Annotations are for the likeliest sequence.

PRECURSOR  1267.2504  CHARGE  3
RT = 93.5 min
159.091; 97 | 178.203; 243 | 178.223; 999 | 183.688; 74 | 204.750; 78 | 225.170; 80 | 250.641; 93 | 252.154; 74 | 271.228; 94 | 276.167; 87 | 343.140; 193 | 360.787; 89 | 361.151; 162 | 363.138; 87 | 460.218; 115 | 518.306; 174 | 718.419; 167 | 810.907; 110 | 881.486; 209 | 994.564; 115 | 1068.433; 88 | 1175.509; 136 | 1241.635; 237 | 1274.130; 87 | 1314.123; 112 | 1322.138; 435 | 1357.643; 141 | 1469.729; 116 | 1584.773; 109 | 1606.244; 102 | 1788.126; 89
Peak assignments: 159.091 Imm-W, 276.167 y2, 343.140 b3-18, 361.151 b3, 460.218 b4, 518.306 y3, 718.419 y5, 881.486 y6, 994.564 y7, 1068.433 b9-18, 1241.635 y9, 1322.138 y23^2+, 1357.643 y24^2+
Peptide call: SSWVMTC[+57.0215]AYAPSGNFVAC[+57.0215]GGLDNIC[+57.0215]SIYSLK[+114.0429]TR
Chance of being right: 90%
PTMs: carbamidomethylation on C7, carbamidomethylation on C18, carbamidomethylation on C25 and a diglycine remnant of ubiquitin on K31 | Molecular formula: C163H251N45O52S4 | Mass error: +0.8 ppm | Share of listed intensity explained: 44% | Backbone bonds with an ion: 10 of 32 | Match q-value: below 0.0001 | Organism: Homo sapiens

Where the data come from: The sample derives from Homo sapiens. Conditions of this sample: strain: HEK293T; material: cells; genotype: mysterin RING finger mutant (H4014N) overexpression; extract: K-ε-GG ubiquitin remnant peptide enrichment. Digest: trypsin. Fragmentation: HCD; instrument: Orbitrap Fusion Lumos.